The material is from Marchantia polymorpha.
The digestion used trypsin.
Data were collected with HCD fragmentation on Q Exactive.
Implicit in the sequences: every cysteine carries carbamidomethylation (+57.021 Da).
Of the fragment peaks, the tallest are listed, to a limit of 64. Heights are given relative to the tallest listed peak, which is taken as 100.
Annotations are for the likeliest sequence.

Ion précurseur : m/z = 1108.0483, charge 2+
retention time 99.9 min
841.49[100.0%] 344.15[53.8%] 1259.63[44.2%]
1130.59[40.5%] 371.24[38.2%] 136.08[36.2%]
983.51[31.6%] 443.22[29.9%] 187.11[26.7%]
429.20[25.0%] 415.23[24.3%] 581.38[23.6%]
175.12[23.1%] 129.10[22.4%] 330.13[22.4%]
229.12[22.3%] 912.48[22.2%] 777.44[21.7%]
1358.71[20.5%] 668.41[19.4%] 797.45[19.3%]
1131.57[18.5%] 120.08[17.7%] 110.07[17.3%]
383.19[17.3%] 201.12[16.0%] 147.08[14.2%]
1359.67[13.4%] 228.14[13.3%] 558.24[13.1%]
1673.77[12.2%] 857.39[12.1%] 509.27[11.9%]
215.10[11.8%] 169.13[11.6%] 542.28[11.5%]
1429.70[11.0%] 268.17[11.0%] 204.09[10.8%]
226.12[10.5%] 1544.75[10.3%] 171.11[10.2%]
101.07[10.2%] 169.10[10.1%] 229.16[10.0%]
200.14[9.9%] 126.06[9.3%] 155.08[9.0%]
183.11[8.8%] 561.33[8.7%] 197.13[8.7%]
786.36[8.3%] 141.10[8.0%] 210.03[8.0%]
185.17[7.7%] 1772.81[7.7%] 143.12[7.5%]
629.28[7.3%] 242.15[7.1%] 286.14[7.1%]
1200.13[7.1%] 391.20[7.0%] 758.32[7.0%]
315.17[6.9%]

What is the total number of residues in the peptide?
It has 20 residues.

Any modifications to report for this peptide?
Modifications to report: none.

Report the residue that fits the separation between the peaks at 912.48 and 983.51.
Measured gap 71.03 versus residue mass 71.04: a match to alanine (A).

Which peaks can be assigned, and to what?
m/z 175.12: y1
m/z 371.24: y3
m/z 581.38: y5
m/z 668.41: y6
m/z 797.45: y7
m/z 912.48: y8
m/z 983.51: y9
m/z 1130.59: y10
m/z 1259.63: y11
m/z 1358.71: y12
m/z 1544.75: y14
m/z 229.12: b2
m/z 344.15: b3
m/z 443.22: b4
m/z 542.28: b5
m/z 786.36: b7
m/z 857.39: b8
m/z 201.12: a2
m/z 143.12: internal AV-28
m/z 169.13: internal PV-28
m/z 171.11: internal AV
m/z 187.11: internal DV-28
m/z 197.13: internal PV
m/z 215.10: internal DV
m/z 286.14: internal DAV
m/z 330.13: internal DDV
m/z 429.20: internal DDVV
m/z 120.08: Imm-F

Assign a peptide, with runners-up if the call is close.
IDDVVEDAVEFADESPLPVR
Probability correct: 90%
Other candidates: none found